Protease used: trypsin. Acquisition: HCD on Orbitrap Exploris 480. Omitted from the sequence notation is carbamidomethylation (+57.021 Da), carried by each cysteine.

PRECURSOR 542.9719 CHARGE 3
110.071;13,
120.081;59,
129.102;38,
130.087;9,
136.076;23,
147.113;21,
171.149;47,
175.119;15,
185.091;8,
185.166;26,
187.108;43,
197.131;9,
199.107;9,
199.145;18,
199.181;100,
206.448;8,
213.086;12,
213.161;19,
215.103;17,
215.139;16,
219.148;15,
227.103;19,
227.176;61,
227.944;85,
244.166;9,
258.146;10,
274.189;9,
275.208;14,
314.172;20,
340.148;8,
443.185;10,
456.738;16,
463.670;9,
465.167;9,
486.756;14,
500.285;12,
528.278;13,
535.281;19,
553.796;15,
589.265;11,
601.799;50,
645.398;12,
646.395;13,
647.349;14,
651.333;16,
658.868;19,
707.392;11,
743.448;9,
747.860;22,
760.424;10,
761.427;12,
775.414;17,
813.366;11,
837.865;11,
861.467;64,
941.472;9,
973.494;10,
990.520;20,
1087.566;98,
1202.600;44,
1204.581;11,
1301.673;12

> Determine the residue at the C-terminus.
That is lysine (K).

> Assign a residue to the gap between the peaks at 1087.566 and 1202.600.
The peaks are 115.034 apart, matching aspartate (D) with residue mass 115.027.

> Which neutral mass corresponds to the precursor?
1625.894 Da, obtained as 3 × (m/z − 1.00728).

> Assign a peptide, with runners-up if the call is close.
LLVVDPETDEQLKK (0.99)

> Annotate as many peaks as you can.
147.113	y1
275.208	y2
645.398	y5
760.424	y6
861.467	y7
990.520	y8
1087.566	y9
1202.600	y10
601.799	y10 2+
1301.673	y11
651.333	y11 2+
227.176	b2
129.102	y1-H2O
130.087	y1-NH3
973.494	y8-NH3
486.756	y8-H2O 2+
535.281	y9-H2O 2+
199.181	a2
171.149	VV-CO internal
185.091	DP-CO internal
185.166	LV-CO internal
187.108	VD-CO internal
199.107	PE-CO internal
199.145	VV internal
213.086	DP internal
213.161	LV internal
215.103	VD internal
227.103	PE internal
314.172	VVD internal